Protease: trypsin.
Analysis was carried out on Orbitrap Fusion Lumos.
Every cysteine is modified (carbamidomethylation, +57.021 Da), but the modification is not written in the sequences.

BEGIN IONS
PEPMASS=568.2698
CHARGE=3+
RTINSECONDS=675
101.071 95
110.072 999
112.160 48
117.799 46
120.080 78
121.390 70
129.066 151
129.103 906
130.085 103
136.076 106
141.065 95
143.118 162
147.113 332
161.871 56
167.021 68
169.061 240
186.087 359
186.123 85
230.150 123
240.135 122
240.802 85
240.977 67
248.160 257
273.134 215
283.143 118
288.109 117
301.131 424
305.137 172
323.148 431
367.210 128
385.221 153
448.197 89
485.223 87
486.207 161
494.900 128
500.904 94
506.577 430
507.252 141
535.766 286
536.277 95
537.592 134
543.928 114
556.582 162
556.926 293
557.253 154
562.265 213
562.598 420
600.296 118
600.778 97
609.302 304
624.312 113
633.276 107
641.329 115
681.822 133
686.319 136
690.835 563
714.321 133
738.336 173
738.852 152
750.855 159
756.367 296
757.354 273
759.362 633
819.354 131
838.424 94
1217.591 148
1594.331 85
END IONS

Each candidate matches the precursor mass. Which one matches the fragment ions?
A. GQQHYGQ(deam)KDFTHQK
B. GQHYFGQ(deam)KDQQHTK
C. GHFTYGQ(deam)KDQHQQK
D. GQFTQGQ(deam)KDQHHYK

Candidate B. The counts of b and y ions that match are 3 for A, 16 for B, 1 for C and 4 for D.

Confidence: 95%
Fragment annotation:
147.11 y1
248.16 y2
385.22 y3
641.33 y5
756.37 y6
507.25 y8++
535.77 y9++
1217.59 y10
609.30 y10++
690.84 y11++
759.36 y12++
506.58 y12+++
186.09 b2
323.15 b3
486.21 b4
633.28 b5
819.35 b7
129.10 y1-H2O
130.09 y1-NH3
230.15 y2-H2O
367.21 y3-H2O
624.31 y5-NH3
600.30 y10-H2O++
600.78 y10-NH3++
681.82 y11-H2O++
750.86 y12-NH3++
169.06 b2-NH3
305.14 b3-H2O
562.27 precursor-H2O+++
562.60 precursor-NH3+++
273.13 internal-HY-CO
301.13 internal-HY
448.20 internal-HYF
101.07 imm Q
110.07 imm H
120.08 imm F
136.08 imm Y